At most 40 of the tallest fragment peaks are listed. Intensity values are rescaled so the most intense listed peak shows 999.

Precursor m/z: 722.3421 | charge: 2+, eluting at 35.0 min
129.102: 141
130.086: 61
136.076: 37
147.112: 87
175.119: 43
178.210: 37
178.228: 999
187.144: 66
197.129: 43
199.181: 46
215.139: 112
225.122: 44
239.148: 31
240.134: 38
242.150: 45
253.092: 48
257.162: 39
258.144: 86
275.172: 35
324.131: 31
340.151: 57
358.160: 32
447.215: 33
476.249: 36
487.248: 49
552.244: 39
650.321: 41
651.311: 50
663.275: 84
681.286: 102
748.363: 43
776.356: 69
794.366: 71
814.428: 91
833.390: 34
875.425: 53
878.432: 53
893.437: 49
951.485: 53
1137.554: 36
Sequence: EIDAHDIVM[Oxidation]EQK - high, 99%
Modifications: oxidation on M9
Elemental formula: C60H98N16O23S
Calculated mass: 1442.6711 Da
Matched intensity: 48%
Measured neutral mass: 1442.670 Da
Peptide ends: one end was not made by the enzyme
Residues whose order the peaks leave open: E1-D3, A4-H5, M9-E10
Fragment annotation:
- y1-H2O, 129.102
- a2, 215.139
- b6, 681.286
- y7-CH4SO, 814.428
- y1, 147.112
- y2-NH3, 258.144
- b6-H2O, 663.275
- b7, 794.366
- b7-H2O, 776.356
- y1-NH3, 130.086
- b3-H2O, 340.151
- y8-CH4SO, 951.485
- b8-H2O, 875.425
- y7, 878.432
- b8, 893.437
- y4-CH4SO, 487.248
- b2-H2O, 225.122
- y5, 650.321
- y2-H2O, 257.162
- y10-CH4SO, 1137.554
- y2, 275.172
- b8^2, 447.215
- b3, 358.160
- int DAH, 324.131

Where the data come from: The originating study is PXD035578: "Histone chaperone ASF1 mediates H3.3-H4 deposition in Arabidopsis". The origin of the sample is Arabidopsis thaliana. Recorded for this sample: strain: Col-0; method: IP-MS, 140 min gradient, Orbitrap. Protein digestion was performed with trypsin. Fragmentation mode: HCD.